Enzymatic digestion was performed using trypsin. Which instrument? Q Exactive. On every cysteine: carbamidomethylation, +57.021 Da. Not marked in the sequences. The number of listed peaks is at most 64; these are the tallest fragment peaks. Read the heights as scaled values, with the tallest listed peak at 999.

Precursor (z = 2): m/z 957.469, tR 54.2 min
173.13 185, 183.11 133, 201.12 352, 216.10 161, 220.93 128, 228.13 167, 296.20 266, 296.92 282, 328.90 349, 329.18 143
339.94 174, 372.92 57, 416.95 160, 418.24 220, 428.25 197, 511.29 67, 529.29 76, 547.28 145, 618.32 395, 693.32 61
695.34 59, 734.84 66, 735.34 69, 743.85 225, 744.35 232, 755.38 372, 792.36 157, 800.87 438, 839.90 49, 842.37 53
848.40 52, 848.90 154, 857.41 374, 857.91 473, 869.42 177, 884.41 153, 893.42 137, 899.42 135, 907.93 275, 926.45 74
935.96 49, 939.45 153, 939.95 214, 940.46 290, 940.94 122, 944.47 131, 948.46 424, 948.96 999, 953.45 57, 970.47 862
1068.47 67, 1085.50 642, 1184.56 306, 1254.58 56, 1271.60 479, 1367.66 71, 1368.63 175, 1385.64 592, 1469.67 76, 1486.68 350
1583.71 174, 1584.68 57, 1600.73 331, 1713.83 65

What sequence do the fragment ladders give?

From precursor m/z 957.469 and charge 2+, the neutral mass comes to 1912.923 Da.

From a start of water plus a proton (19.018), the y ions read from the C-terminal end:
y ion 418.24: +399.22 = residues left unassigned
y ion 547.28: +129.04 = E
y ion 618.32: +71.04 = A
y ion 755.38: +137.06 = H
y ion 869.42: +114.04 = N
y ion 970.47: +101.05 = T
y ion 1085.50: +115.03 = D
y ion 1184.56: +99.06 = V
y ion 1271.60: +87.04 = S
y ion 1385.64: +114.04 = N
y ion 1486.68: +101.04 = T
y ion 1600.73: +114.05 = N
y ion 1713.83: +113.10 = L/I
Delta (MH+ - last y): 200.10 = a mass that would fit L/I + S, or T + V

Stepping through the b ions from the N-terminus, beginning from a proton (1.007):
b2 201.12: +200.11 = a mass that would fit L/I + S, or T + V
b4 428.25: +227.13 = a mass that would fit A + R, or L/I + N, or Q + V
b5 529.29: +101.04 = T
b ion 944.47: +415.18 = residues left unassigned
b ion 1367.66: +423.19 = residues left unassigned

Together the steps give (200.11 Da)LNTNSVDTNHAE(399.22 Da), with each open stretch written as its mass. L is written for L/I.

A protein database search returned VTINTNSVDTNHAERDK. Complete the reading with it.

200.11 = VT (calculated 200.116)
399.22 = RDK (calculated 399.223)
Peptide mass: 1912.924 Da (calculated).

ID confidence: confident
Fragment matches: 173.13 a2, 183.11 b2-H2O, 201.12 b2, 216.10 internal NT, 228.13 internal IN, 296.20 b3-H2O, 329.18 internal TIN, 418.24 y3, 428.25 b4, 511.29 b5-H2O, 529.29 b5, 547.28 y4, 618.32 y5, 693.32 y12^2, 734.84 y13-H2O^2, 735.34 y13-NH3^2, 743.85 y13^2, 744.35 y13^2 isotope, 755.38 y6, 792.36 y14-NH3^2, 800.87 y14^2, 848.40 y15-H2O^2, 848.90 y15-NH3^2, 857.41 y15^2, 857.91 y15^2 isotope, 869.42 y7, 884.41 b16^2, 899.42 y16-NH3^2, 907.93 y16^2, 926.45 b9-H2O, 944.47 b9, 948.46 parent-H2O^2, 948.96 parent-NH3^2, 953.45 y8-NH3, 970.47 y8, 1068.47 y9-NH3, 1085.50 y9, 1184.56 y10, 1254.58 y11-NH3, 1271.60 y11, 1367.66 b13, 1368.63 y12-NH3, 1385.64 y12, 1469.67 y13-NH3, 1486.68 y13, 1583.71 y14-NH3, 1600.73 y14, 1713.83 y15